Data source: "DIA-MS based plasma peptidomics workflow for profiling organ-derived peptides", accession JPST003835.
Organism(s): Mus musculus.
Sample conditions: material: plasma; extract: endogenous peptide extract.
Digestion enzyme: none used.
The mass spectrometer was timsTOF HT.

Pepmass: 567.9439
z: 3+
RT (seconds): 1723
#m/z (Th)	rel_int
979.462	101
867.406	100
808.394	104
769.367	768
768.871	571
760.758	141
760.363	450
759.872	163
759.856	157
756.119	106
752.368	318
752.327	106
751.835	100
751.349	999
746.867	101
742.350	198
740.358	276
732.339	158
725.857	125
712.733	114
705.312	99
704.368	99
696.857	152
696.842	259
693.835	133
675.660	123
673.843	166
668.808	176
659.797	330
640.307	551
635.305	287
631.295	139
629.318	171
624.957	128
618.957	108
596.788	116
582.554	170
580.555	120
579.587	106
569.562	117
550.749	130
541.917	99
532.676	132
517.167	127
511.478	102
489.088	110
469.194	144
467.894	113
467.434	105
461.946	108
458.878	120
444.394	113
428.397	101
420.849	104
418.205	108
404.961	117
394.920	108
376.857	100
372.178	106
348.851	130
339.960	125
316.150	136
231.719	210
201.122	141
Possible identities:
1. SLDELSERHPDLSGF	0.99
Modified residues: none; Backbone bonds with an ion: 8 of 14; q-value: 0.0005; Stretches of unproven order: S1-L2, L5-H9, P10-D11
Identified fragments: 635.305 [y6]; 629.318 [y11^2+]; 693.835 [y12^2+]; 751.349 [y13^2+]; 201.122 [b2]; 316.150 [b3]; 640.307 [b11^2+]; 696.842 [b12^2+]; 740.358 [b13^2+]; 768.871 [b14^2+]; 742.350 [y13-H2O^2+]; 631.295 [b11-H2O^2+]; 759.856 [b14-H2O^2+]; 760.363 [b14-NH3^2+]; 769.367 [b14^2+ isotope]